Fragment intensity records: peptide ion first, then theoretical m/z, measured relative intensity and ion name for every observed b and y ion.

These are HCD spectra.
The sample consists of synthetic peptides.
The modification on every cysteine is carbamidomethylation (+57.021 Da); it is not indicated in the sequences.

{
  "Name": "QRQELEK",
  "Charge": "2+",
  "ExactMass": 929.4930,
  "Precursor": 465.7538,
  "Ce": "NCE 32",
  "peaks": [[147.113,1.00,"y1"],[389.239,0.22,"y3"],[413.226,0.40,"b3"],[518.282,0.28,"y4"],[542.268,0.29,"b4"]]
}

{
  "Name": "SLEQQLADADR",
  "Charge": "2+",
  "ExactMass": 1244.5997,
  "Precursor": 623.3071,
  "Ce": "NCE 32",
  "peaks": [[175.119,0.31,"y1"],[201.123,0.66,"b2"],[274.127,0.01,"y5++"],[290.146,0.08,"y2"],[330.166,0.18,"b3"],[330.669,0.01,"y6++"],[361.183,0.54,"y3"],[394.698,0.01,"y7++"],[458.225,0.08,"b4"],[458.728,0.02,"y8++"],[476.210,0.48,"y4"],[523.249,0.01,"y9++"],[547.247,1.00,"y5"],[579.791,0.01,"y10++"],[586.283,0.07,"b5"],[660.331,0.79,"y6"],[699.367,0.02,"b6"],[788.390,0.49,"y7"],[885.431,0.01,"b8"],[916.448,0.34,"y8"],[956.468,0.01,"b9"],[1045.491,0.34,"y9"]]
}

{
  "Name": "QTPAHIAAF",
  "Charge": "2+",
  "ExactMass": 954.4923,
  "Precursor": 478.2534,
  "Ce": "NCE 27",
  "peaks": [[166.086,1.00,"y1"],[230.114,0.14,"b2"],[237.123,0.22,"y2"],[308.160,0.06,"y3"],[363.700,0.17,"y7++"],[395.714,0.07,"b8++"],[726.393,0.52,"y7"],[790.421,0.08,"b8"]]
}

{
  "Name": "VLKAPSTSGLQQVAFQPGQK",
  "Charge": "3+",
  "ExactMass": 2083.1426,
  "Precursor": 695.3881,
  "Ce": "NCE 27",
  "peaks": [[147.113,0.12,"y1"],[213.160,0.20,"b2"],[275.171,0.06,"y2"],[332.193,0.04,"y3"],[341.255,0.04,"b3"],[412.292,0.15,"b4"],[421.243,0.05,"b9++"],[429.246,0.85,"y4"],[477.785,0.07,"b10++"],[541.814,0.15,"b11++"],[557.304,0.22,"y5"],[605.843,0.23,"b12++"],[655.377,0.07,"b13++"],[704.373,0.43,"y6"],[775.410,1.00,"y7"],[836.936,0.08,"y16++"],[841.478,0.21,"b9"],[872.455,0.07,"y17++"],[874.478,0.42,"y8"],[954.562,0.17,"b10"],[1002.537,0.30,"y9"],[1082.620,0.16,"b11"],[1130.595,0.07,"y10"]]
}

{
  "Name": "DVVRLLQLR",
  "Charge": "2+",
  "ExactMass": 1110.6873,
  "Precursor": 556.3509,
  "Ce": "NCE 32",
  "peaks": [[175.119,0.42,"y1"],[215.103,0.19,"b2"],[288.203,0.36,"y2"],[314.171,0.02,"b3"],[399.769,0.02,"y6++"],[416.262,0.10,"y3"],[449.303,0.06,"y7++"],[470.272,0.06,"b4"],[498.837,1.00,"y8++"],[529.346,0.13,"y4"],[583.356,0.05,"b5"],[642.430,0.27,"y5"],[696.440,0.13,"b6"],[824.499,0.38,"b7"],[937.583,0.16,"b8"]]
}

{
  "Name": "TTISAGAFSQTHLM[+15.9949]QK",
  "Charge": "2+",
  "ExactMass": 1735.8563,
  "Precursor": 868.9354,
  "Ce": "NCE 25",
  "peaks": [[147.113,0.13,"y1"],[203.103,0.10,"b2"],[275.171,0.15,"y2"],[403.219,0.17,"b4"],[422.207,0.18,"y3"],[602.314,0.10,"b7"],[632.311,0.15,"y11++"],[667.830,0.18,"y12++"],[672.350,0.18,"y5"],[711.346,0.94,"y13++"],[767.888,0.54,"y14++"],[773.397,0.33,"y6"],[818.412,0.15,"y15++"],[901.456,0.12,"y7"],[988.488,0.69,"y8"],[1135.556,0.53,"y9"],[1206.594,0.15,"y10"],[1263.615,1.00,"y11"],[1421.684,0.39,"y13"]]
}

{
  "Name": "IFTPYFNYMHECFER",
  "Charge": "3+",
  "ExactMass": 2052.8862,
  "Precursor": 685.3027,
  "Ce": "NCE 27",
  "peaks": [[175.119,0.04,"y1"],[261.160,0.33,"b2"],[304.162,0.01,"y2"],[362.207,0.10,"b3"],[439.185,0.03,"y6++"],[451.230,0.01,"y3"],[504.705,0.01,"y7++"],[586.237,0.02,"y8++"],[611.261,0.05,"y4"],[643.258,0.07,"y9++"],[716.792,0.27,"y10++"],[740.303,0.07,"y5"],[798.324,0.24,"y11++"],[846.850,1.00,"y12++"],[875.873,0.03,"b13++"],[877.362,0.12,"y6"],[897.374,0.61,"y13++"],[970.908,0.09,"y14++"],[1008.403,0.07,"y7"],[1171.466,0.04,"y8"],[1285.509,0.05,"y9"],[1432.577,0.03,"y10"]]
}

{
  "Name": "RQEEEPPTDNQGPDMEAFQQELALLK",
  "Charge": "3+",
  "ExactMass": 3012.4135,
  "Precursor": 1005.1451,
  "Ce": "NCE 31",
  "peaks": [[147.113,0.10,"y1"],[260.197,0.14,"y2"],[285.167,0.03,"b2"],[373.281,0.11,"y3"],[385.177,0.02,"b6++"],[414.210,0.05,"b3"],[444.318,0.15,"y4"],[543.252,0.13,"b4"],[557.402,0.08,"y5"],[598.763,0.03,"b10++"],[662.792,0.07,"b11++"],[672.295,1.00,"b5"],[686.445,0.07,"y6"],[691.303,0.10,"b12++"],[769.348,0.13,"b6"],[797.342,0.03,"b14++"],[814.503,0.09,"y7"],[816.919,0.04,"y14++"],[845.429,0.02,"y15++"],[927.384,0.02,"b16++"],[942.562,0.10,"y8"],[962.903,0.02,"b17++"],[967.448,0.06,"b8"],[1036.437,0.02,"b18++"],[1082.475,0.14,"b9"],[1089.630,0.14,"y9"],[1160.667,0.18,"y10"],[1171.570,0.03,"y21++"],[1196.518,0.09,"b10"],[1289.710,0.11,"y11"],[1324.576,0.12,"b11"],[1381.598,0.11,"b12"],[1420.750,0.05,"y12"],[1632.830,0.04,"y14"],[1689.852,0.04,"y15"]]
}

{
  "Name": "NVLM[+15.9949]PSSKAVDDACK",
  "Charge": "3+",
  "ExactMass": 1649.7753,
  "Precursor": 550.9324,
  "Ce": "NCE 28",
  "peaks": [[147.113,0.07,"y1"],[214.119,0.28,"b2"],[307.143,0.03,"y2"],[327.203,0.08,"b3"],[378.181,0.06,"y3"],[437.229,0.01,"b8++"],[474.238,0.03,"b4"],[493.208,0.07,"y4"],[540.753,0.02,"y10++"],[589.280,0.74,"y11++"],[608.234,0.05,"y5"],[662.797,0.34,"y12++"],[707.303,0.04,"y6"],[719.339,1.00,"y13++"],[745.355,0.01,"b7"],[768.873,0.06,"y14++"],[778.340,0.06,"y7"],[906.435,0.01,"y8"],[993.467,0.03,"y9"],[1080.499,0.02,"y10"],[1177.552,0.18,"y11"]]
}